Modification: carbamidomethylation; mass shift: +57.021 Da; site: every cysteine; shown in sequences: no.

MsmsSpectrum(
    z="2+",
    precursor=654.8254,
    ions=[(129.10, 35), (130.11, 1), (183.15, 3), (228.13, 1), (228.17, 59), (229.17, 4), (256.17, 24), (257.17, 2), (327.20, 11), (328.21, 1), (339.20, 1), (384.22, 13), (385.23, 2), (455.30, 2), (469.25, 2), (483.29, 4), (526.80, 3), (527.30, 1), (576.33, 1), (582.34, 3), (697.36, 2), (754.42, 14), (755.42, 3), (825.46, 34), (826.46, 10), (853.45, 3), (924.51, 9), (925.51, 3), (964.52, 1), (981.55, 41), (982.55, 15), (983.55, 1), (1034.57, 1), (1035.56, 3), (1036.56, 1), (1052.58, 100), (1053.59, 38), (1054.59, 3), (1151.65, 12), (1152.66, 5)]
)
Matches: not identified

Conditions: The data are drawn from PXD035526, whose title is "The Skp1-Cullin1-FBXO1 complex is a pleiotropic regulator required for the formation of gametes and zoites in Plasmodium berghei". The material is from Plasmodium berghei anka. Experimental condition: strain: ANKA; extract: anti-HA co-immunoprecipitation. MS2 resolution: low (0.5 m/z tolerance).